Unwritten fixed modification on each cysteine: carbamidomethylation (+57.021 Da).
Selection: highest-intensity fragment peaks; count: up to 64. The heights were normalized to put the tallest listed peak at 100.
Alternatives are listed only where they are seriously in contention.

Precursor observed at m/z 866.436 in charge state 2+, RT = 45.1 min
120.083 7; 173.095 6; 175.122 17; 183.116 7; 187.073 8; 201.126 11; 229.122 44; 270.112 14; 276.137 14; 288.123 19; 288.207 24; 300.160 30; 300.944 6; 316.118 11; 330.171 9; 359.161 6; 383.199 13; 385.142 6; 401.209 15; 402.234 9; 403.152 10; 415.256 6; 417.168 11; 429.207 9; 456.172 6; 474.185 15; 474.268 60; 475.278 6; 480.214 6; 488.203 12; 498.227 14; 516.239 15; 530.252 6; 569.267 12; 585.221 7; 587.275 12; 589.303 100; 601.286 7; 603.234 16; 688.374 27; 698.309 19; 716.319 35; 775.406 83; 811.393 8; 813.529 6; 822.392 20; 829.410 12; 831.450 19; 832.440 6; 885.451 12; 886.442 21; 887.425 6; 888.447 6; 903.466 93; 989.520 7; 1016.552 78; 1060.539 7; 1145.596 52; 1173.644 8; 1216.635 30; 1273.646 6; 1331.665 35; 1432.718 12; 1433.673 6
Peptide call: LDATDAEIQSVN[Deamidated]GELR
Chance of being right: 0.99
Runners-up: none close
Chemical formula: C71H118N20O30 | Backbone bonds with an ion: 12 of 15 | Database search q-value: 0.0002
Assigned peaks:
- 589.303: y5
- 903.466: y8
- 775.406: y7
- 1016.552: y9
- 1145.596: y10
- 229.122: b2
- 1331.665: y12
- 716.319: b7
- 300.160: b3
- 1216.635: y11
- 688.374: y6
- 288.207: y2
- 886.442: y8-17
- 288.123: int(DAT)
- 698.309: b7-18
- 175.122: y1
- 516.239: b5
- 401.209: b4
- 498.227: b5-18
- 270.112: int(DAT-18)
- 383.199: b4-18
- 885.451: y8-18
- 587.275: b6
- 1432.718: y13
- 829.410: b8
- 569.267: b6-18
- 417.168: int(TDAE)
- 201.126: a2
- 316.118: int(DAE)
- 403.152: int(DATD)
- 429.207: int(DAEI)
- 811.393: b8-18
- 187.073: int(DA)
- 173.095: int(AT)
- 359.161: int(ATDA)

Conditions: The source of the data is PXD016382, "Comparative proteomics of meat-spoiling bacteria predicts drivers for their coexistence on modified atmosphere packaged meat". Sample details: material: bacterial cells; medium: meat simulation medium; time: exponential growth phase. The enzyme used for digestion was trypsin. Mass spectrometer: Q Exactive HF-X. Fragmentation method: HCD.